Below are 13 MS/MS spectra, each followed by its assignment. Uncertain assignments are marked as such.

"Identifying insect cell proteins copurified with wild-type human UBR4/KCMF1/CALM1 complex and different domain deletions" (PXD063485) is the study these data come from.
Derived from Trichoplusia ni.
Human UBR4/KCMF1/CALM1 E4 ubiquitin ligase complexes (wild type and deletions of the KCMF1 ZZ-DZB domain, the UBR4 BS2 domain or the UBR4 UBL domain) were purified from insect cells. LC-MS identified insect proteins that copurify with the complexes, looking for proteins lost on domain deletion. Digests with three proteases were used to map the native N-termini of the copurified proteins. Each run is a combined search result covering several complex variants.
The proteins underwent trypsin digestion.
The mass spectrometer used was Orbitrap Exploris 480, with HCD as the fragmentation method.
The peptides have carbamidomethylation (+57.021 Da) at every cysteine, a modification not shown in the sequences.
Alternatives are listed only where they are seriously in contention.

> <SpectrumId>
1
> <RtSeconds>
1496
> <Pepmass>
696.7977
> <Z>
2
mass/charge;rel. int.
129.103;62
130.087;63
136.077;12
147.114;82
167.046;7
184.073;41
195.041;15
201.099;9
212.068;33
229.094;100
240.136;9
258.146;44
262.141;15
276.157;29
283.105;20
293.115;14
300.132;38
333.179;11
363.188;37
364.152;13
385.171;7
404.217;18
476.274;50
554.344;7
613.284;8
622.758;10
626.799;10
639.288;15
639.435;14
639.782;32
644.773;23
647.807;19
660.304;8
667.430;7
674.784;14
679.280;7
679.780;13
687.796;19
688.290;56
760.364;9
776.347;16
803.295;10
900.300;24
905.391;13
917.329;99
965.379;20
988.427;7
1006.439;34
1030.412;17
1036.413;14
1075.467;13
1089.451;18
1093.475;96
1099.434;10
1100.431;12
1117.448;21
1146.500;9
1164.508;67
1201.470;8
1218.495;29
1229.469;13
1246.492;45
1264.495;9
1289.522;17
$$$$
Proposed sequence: NNASTEYDLSEK, carrying a sodium ion in place of a proton (+21.982 Da) at an undetermined site, 90%
Fragment ions: 129.103 is y1-H2O | 130.087 is y1-NH3 | 136.077 is Imm-Y | 147.114 is y1 | 201.099 is a2 | 212.068 is b2-NH3 | 229.094 is b2 | 258.146 is y2-H2O | 276.157 is y2 | 283.105 is b3-NH3 | 293.115 is int EY | 300.132 is b3 | 363.188 is y3 | 476.274 is y4 | 613.284 is y5 | 639.782 is y11++ | 687.796 is prec-H2O++ | 688.290 is prec-NH3++ | 776.347 is y6 | 900.300 is b8-NH3 | 905.391 is y7 | 917.329 is b8 | 988.427 is y8-H2O | 1006.439 is y8 | 1030.412 is b9 | 1075.467 is y9-H2O | 1089.451 is a10 | 1093.475 is y9 | 1099.434 is b10-H2O | 1100.431 is b10-H2O isotope | 1117.448 is b10 | 1146.500 is y10-H2O | 1164.508 is y10 | 1218.495 is a11 | 1229.469 is b11-NH3 | 1246.492 is b11

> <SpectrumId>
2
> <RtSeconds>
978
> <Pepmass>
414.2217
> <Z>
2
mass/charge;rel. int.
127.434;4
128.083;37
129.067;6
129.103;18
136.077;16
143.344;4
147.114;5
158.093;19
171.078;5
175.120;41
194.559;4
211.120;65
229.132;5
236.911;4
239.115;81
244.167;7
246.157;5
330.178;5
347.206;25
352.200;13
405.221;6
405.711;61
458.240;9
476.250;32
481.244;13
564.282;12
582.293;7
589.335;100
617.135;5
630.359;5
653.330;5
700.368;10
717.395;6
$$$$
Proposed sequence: QQLQ(-nh3)TAR, 70%
Fragment ions: 158.093 is y1-NH3 | 175.120 is y1 | 229.132 is a2 | 239.115 is b2-H2O | 246.157 is y2 | 330.178 is y3-NH3 | 347.206 is y3 | 352.200 is b3-H2O | 405.221 is prec-H2O++ | 405.711 is prec-NH3++ | 458.240 is y4 | 481.244 is b4 | 564.282 is b5-H2O | 582.293 is b5 | 653.330 is b6

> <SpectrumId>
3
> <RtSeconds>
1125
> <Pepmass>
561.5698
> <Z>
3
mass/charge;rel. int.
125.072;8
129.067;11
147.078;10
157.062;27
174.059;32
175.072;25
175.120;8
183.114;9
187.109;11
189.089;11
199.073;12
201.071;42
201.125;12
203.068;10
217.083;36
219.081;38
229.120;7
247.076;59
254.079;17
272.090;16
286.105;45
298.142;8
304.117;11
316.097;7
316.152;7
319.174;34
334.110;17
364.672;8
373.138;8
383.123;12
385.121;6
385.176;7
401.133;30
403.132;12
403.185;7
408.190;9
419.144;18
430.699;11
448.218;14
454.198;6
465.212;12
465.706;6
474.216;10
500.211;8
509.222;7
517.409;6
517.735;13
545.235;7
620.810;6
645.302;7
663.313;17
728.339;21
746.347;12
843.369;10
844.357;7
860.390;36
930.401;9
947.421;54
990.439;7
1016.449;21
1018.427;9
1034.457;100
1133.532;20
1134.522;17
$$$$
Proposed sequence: MDSSEVSSNT(-h2o)TNEGSR, 80% or MDSSEVSSNTT(-h2o)NEGSR, 10%
Too few site-determining ions to place the modification firmly.
Fragment ions (top candidate): 147.078 is int SS-CO | 157.062 is int SS-H2O | 175.072 is int SS | 175.120 is y1 | 187.109 is int VS | 189.089 is int SE-CO | 199.073 is int SE-H2O | 201.125 is int EV-CO | 203.068 is int DS | 217.083 is int SE | 219.081 is a2 | 229.120 is int EV | 247.076 is b2 | 286.105 is int SSE-H2O | 298.142 is int SEV-H2O | 304.117 is int SSE | 316.097 is b3-H2O | 316.152 is int SEV | 319.174 is y3 | 334.110 is b3 | 364.672 is y7-H2O++ | 403.132 is b4-H2O | 403.185 is int SSEV | 419.144 is int DSSE | 430.699 is y8++ | 448.218 is y4 | 465.212 is y9-H2O++ | 465.706 is y9-NH3++ | 474.216 is y9++ | 509.222 is y10-NH3++ | 517.735 is y10++ | 545.235 is y5-NH3 | 645.302 is y6-H2O | 663.313 is y6 | 728.339 is y7-H2O | 746.347 is y7 | 843.369 is y8-NH3 | 860.390 is y8 | 930.401 is y9-NH3 | 947.421 is y9 | 1016.449 is y10-H2O | 1034.457 is y10 | 1133.532 is y11

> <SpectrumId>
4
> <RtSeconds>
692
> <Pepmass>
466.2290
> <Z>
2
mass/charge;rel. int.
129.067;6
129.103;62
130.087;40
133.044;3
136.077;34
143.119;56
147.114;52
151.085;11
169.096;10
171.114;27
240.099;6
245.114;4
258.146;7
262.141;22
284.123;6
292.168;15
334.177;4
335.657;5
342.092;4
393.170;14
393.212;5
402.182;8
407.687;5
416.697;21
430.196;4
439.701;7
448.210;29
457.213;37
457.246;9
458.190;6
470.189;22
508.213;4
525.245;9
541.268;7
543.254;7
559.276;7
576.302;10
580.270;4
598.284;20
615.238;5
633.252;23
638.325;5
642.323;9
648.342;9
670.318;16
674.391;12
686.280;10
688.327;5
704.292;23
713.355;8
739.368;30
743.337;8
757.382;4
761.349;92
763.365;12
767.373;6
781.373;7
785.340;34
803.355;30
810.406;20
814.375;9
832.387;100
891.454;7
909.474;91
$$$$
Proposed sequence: VAYKGEDK with a sodium ion in place of a proton (+21.982 Da); the site is not settled, 90%
Fragment ions: 129.103 is y1-H2O | 130.087 is y1-NH3 | 136.077 is Imm-Y | 143.119 is a2 | 147.114 is y1 | 171.114 is b2 | 245.114 is y2-NH3 | 262.141 is y2 | 292.168 is int YK | 334.177 is b3 | 407.687 is y7-H2O++ | 416.697 is y7++ | 470.189 is y4 | 580.270 is y5-H2O | 598.284 is y5 | 642.323 is a6 | 670.318 is b6 | 743.337 is y6-H2O | 761.349 is y6 | 814.375 is y7-H2O | 832.387 is y7

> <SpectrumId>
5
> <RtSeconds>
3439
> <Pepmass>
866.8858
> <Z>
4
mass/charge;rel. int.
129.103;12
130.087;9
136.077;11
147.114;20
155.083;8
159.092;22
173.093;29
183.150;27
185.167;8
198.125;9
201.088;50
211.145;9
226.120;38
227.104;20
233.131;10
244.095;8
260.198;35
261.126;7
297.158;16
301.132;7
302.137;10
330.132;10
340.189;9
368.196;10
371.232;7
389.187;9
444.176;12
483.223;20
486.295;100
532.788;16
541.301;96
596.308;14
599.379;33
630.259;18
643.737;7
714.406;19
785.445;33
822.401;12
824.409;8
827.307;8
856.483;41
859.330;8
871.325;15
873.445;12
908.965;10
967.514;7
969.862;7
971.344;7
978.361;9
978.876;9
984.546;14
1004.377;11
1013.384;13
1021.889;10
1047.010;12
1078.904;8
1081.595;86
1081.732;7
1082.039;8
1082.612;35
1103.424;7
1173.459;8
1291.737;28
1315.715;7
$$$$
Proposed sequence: AEENWNDENAEAGSMAVDSMPLPQAADIPEIK plus a sodium ion in place of a proton (+21.982 Da), site not determined, 90%
Fragment ions: 129.103 is y1-H2O | 130.087 is y1-NH3 | 147.114 is y1 | 159.092 is Imm-W | 173.093 is a2 | 183.150 is int PL-CO | 198.125 is int PQ-CO | 201.088 is b2 | 211.145 is int PL | 226.120 is int PQ | 227.104 is int PE | 244.095 is int EN | 260.198 is y2 | 297.158 is int PQA | 301.132 is int NW | 302.137 is a3 | 330.132 is b3 | 340.189 is int IPE | 368.196 is int PQAA | 371.232 is y3-H2O | 389.187 is int SMAV | 444.176 is b4 | 483.223 is int PQAAD | 486.295 is y4 | 532.788 is y10-NH3++ | 541.301 is y10++ | 596.308 is int PQAADI | 599.379 is y5 | 630.259 is b5 | 714.406 is y6 | 785.445 is y7 | 856.483 is y8 | 859.330 is b7 | 873.445 is y16++ | 908.965 is y17++ | 967.514 is y9-NH3 | 971.344 is b8-NH3 | 984.546 is y9 | 1081.595 is y10 | 1082.039 is y21++ | 1173.459 is b10 | 1291.737 is y12

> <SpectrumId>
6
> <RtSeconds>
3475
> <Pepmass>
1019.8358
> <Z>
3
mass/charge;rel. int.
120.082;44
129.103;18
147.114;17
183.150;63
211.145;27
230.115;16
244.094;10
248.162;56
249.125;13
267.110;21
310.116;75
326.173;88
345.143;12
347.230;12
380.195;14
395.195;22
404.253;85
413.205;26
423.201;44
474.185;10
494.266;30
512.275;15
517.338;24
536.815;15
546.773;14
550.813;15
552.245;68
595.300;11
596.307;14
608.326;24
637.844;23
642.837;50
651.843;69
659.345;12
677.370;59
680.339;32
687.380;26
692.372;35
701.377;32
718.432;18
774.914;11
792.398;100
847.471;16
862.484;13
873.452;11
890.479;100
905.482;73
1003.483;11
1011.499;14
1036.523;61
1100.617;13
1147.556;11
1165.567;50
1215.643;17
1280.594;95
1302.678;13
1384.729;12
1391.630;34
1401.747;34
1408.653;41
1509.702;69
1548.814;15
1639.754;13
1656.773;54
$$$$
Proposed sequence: (carb)-EHLEKPIPIDSVFTQDEMIDCIGVTK, 80%
Fragment ions: 120.082 is Imm-F | 129.103 is y1-H2O | 147.114 is y1 | 183.150 is int PI-CO | 211.145 is int PI | 230.115 is int TQ | 244.094 is int QD | 248.162 is y2 | 249.125 is int FT | 310.116 is b2 | 326.173 is int PID | 345.143 is int TQD | 347.230 is y3 | 380.195 is b6-H2O++ | 404.253 is y4 | 413.205 is int PIDS | 423.201 is b3 | 474.185 is int TQDE | 494.266 is b8++ | 512.275 is int PIDSV | 517.338 is y5 | 550.813 is b9++ | 552.245 is b4 | 608.326 is b10++ | 642.837 is b11-H2O++ | 651.843 is b11++ | 659.345 is int PIDSVF | 677.370 is y6 | 680.339 is b5 | 692.372 is b12-H2O++ | 701.377 is b12++ | 774.914 is b13++ | 792.398 is y7 | 862.484 is a7 | 873.452 is b7-NH3 | 890.479 is b7 | 905.482 is y8 | 1011.499 is b17++ | 1036.523 is y9 | 1100.617 is b9 | 1147.556 is y10-H2O | 1165.567 is y10 | 1215.643 is b10 | 1280.594 is y11 | 1302.678 is b11 | 1384.729 is b12-NH3 | 1391.630 is y12-NH3 | 1401.747 is b12 | 1408.653 is y12 | 1509.702 is y13 | 1548.814 is b13 | 1639.754 is y14-NH3 | 1656.773 is y14

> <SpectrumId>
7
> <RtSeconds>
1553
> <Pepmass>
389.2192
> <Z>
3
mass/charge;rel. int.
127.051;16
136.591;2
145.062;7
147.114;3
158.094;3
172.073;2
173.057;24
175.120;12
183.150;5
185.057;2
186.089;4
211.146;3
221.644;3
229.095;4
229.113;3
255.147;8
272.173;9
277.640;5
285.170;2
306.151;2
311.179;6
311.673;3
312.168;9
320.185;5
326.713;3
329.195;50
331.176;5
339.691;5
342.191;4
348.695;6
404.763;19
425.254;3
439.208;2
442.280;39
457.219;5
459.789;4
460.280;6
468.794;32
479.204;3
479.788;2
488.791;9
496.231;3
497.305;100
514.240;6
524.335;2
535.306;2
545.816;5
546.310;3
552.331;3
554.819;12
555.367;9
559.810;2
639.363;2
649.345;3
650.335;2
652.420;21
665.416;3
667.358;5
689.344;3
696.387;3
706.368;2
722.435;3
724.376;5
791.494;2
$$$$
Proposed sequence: GN(deam)GQRPLLGPR, 99%
Fragment ions: 136.591 is y2++ | 145.062 is a2 | 158.094 is y1-NH3 | 173.057 is b2 | 175.120 is y1 | 183.150 is int PL-CO | 186.089 is int GQ | 211.146 is int PL | 221.644 is y4++ | 255.147 is y2-NH3 | 272.173 is y2 | 285.170 is int QR | 306.151 is b6++ | 312.168 is y3-NH3 | 326.713 is y6++ | 329.195 is y3 | 342.191 is int GQR | 404.763 is y7++ | 425.254 is y4-NH3 | 442.280 is y4 | 457.219 is int N(deam)GQR | 460.280 is y8-NH3++ | 468.794 is y8++ | 488.791 is y9-NH3++ | 496.231 is b5-H2O | 497.305 is y9++ | 514.240 is b5 | 546.310 is y10-NH3++ | 554.819 is y10++ | 555.367 is y5 | 652.420 is y6 | 696.387 is a7 | 706.368 is b7-H2O | 724.376 is b7 | 791.494 is y7-NH3

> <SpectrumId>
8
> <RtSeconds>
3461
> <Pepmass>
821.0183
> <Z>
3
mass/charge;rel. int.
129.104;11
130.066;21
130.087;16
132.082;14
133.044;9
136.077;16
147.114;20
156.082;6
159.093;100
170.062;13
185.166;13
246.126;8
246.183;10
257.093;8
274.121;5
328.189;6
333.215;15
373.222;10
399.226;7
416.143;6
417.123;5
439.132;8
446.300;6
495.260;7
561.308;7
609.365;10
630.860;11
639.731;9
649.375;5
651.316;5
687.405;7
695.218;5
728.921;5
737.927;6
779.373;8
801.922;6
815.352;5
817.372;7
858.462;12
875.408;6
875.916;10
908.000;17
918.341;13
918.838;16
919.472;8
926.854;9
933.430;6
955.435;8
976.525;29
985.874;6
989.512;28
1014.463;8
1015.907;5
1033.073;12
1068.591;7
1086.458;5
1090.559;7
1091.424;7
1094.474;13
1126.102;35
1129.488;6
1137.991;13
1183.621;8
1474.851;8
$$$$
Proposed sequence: WSCYDVQVSDMSLQDYISVK, carrying a calcium ion in place of two protons (+37.947 Da) at an undetermined site, 90%
Fragment ions: 129.104 is y1-H2O | 130.087 is y1-NH3 | 133.044 is Imm-C(cam) | 136.077 is Imm-Y | 147.114 is y1 | 159.093 is Imm-W | 246.126 is a2 | 246.183 is y2 | 274.121 is b2 | 333.215 is y3 | 416.143 is b3-H2O | 439.132 is int CYD | 446.300 is y4 | 609.365 is y5 | 815.352 is prec-NH3+++ | 817.372 is y14-NH3++ | 875.408 is y15++ | 875.916 is y15++ isotope | 1014.463 is y17++ | 1094.474 is y18++ | 1129.488 is y19-NH3++ | 1137.991 is y19++ | 1183.621 is y10

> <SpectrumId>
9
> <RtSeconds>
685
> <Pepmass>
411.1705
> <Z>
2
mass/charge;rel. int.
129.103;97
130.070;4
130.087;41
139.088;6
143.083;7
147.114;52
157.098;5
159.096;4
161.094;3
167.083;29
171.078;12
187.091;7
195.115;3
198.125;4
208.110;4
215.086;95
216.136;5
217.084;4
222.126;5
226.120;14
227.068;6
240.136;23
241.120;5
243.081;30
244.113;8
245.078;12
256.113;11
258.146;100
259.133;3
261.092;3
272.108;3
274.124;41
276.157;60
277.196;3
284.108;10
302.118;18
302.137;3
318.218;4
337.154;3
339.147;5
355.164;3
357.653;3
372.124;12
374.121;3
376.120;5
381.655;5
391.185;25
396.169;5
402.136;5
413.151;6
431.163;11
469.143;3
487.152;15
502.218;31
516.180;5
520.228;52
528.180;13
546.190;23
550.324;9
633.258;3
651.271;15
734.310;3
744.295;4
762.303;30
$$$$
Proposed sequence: ST(-h2o)MEDEK, 70% or S(-h2o)TMEDEK, 20%
Too few site-determining ions to place the modification firmly.
Fragment ions (top candidate): 129.103 is y1-H2O | 130.087 is y1-NH3 | 143.083 is a2 | 147.114 is y1 | 171.078 is b2 | 187.091 is int T(-h2o)M-CO | 215.086 is int T(-h2o)M | 217.084 is int ED-CO | 227.068 is int ED-H2O | 243.081 is int ME-H2O | 245.078 is int ED | 258.146 is y2-H2O | 259.133 is y2-NH3 | 261.092 is int ME | 274.124 is a3 | 276.157 is y2 | 284.108 is b3-H2O | 302.118 is b3 | 374.121 is int EDE | 376.120 is int MED | 391.185 is y3 | 413.151 is b4-H2O | 431.163 is b4 | 502.218 is y4-H2O | 520.228 is y4 | 528.180 is b5-H2O | 546.190 is b5 | 633.258 is y5-H2O | 651.271 is y5 | 734.310 is y6

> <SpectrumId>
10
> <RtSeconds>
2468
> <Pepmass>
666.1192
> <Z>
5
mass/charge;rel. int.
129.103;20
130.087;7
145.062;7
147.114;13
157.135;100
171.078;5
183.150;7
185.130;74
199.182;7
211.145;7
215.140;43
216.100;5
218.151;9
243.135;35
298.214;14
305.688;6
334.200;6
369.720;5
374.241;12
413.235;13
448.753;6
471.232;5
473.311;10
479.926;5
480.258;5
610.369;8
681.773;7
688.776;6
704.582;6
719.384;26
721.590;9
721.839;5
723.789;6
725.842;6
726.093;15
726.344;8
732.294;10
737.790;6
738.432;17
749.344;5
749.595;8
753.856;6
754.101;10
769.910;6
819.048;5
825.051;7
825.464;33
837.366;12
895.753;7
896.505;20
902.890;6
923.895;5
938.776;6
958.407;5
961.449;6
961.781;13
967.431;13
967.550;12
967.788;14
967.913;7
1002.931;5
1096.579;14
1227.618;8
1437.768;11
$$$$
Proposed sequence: ALLESGANVEDHNEN(deam)GHTPLMEAASAGHVGVAK, 65% or ALLESGAN(deam)VEDHNENGHTPLMEAASAGHVGVAK, 15% or ALLESGANVEDHN(deam)ENGHTPLMEAASAGHVGVAK, 15%
Too few site-determining ions to place the modification firmly.
Fragment ions (top candidate): 129.103 is y1-H2O | 130.087 is y1-NH3 | 145.062 is int SG | 147.114 is y1 | 157.135 is a2 | 183.150 is int PL-CO | 185.130 is b2 | 211.145 is int PL | 215.140 is int LE-CO | 216.100 is int SGA | 218.151 is y2 | 243.135 is int LE | 298.214 is b3 | 305.688 is y6++ | 334.200 is y7++ | 369.720 is y8++ | 374.241 is y4 | 413.235 is y9++ | 448.753 is y10++ | 471.232 is int PLME | 473.311 is y5 | 479.926 is y15+++ | 480.258 is y15+++ isotope | 610.369 is y6 | 719.384 is y15++ | 738.432 is y8 | 769.910 is y16++ | 825.464 is y9 | 895.753 is y26+++ | 896.505 is y10 | 1096.579 is y12 | 1227.618 is y13 | 1437.768 is y15

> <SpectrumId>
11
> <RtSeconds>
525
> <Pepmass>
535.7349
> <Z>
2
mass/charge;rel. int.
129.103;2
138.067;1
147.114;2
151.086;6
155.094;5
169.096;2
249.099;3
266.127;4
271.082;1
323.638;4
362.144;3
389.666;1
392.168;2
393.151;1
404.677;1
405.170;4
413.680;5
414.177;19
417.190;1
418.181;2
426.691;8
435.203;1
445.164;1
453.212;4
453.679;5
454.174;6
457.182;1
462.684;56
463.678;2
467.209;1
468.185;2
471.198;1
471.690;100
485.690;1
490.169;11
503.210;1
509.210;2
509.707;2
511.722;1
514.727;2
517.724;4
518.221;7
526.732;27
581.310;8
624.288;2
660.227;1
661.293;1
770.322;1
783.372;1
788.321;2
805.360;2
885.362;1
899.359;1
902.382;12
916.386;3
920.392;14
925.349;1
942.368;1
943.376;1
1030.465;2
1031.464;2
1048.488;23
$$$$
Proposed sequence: unidentified

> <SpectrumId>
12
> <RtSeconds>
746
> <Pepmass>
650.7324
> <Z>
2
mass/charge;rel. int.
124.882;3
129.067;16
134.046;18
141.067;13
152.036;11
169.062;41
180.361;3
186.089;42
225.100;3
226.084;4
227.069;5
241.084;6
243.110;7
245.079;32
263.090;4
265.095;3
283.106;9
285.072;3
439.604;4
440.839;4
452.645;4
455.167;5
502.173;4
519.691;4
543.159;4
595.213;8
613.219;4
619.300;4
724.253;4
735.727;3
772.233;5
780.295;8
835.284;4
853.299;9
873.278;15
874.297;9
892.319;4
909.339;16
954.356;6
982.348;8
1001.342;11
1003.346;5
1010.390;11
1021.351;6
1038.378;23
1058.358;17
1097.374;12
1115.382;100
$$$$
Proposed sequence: GQGGGATNDEEED + a sodium ion in place of a proton (+21.982 Da) (site open), 90%
Fragment ions: 129.067 is int GA | 134.046 is y1 | 169.062 is b2-NH3 | 186.089 is b2 | 225.100 is b3-H2O | 226.084 is b3-NH3 | 243.110 is b3 | 245.079 is y2-H2O | 263.090 is y2 | 283.106 is b4-NH3 | 543.159 is y4 | 772.233 is y6 | 873.278 is y7 | 892.319 is b10-NH3 | 909.339 is b10 | 1001.342 is y9 | 1010.390 is a11 | 1021.351 is b11-NH3 | 1038.378 is b11 | 1058.358 is y10 | 1097.374 is y11-H2O | 1115.382 is y11

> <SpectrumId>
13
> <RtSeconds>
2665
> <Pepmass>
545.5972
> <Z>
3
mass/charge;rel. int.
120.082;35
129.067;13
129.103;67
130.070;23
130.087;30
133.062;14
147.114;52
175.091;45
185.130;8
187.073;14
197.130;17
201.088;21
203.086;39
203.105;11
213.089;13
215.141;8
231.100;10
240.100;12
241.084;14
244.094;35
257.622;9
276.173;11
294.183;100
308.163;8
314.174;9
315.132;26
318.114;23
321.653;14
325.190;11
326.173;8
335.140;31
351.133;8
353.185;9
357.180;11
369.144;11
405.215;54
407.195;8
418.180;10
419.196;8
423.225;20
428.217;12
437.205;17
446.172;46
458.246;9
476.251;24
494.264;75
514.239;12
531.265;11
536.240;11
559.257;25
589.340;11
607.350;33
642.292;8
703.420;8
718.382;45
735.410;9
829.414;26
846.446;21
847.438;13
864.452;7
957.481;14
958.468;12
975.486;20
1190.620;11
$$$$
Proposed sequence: no reliable match